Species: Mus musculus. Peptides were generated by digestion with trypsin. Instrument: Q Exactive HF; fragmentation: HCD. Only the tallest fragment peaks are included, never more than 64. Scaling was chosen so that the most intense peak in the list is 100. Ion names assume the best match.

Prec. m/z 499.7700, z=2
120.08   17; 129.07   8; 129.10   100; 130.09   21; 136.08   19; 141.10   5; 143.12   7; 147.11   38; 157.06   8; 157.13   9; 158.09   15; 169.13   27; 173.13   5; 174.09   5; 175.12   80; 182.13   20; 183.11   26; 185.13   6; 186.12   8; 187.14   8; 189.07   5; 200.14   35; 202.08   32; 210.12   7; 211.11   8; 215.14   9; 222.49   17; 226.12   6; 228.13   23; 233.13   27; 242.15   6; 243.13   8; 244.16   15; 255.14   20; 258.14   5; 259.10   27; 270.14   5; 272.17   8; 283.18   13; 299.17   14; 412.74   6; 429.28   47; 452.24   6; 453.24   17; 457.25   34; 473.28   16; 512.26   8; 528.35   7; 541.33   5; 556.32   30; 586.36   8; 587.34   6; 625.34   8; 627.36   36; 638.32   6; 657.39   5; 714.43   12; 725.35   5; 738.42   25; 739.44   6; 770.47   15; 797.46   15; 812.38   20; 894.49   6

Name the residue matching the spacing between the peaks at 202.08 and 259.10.
The gap equals 57.02 and corresponds to glycine (G), which has a residue mass of 57.02.

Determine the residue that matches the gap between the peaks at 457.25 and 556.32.
Difference 99.07, in line with valine (V) (residue mass 99.07).

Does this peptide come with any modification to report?
No.

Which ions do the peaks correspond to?
  175.12 y(1)
  627.36 y(6)
  457.25 y(4)
  202.08 b(2)
  556.32 y(5)
  259.10 b(3)
  228.13 internal AVG
  158.09 y(1)-NH3
  797.46 y(8)
  242.15 internal GLA
  258.14 internal SGL
  174.09 a(2)

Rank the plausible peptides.
* NSGLAVGPQR, 0.98

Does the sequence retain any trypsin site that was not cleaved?
Zero missed sites.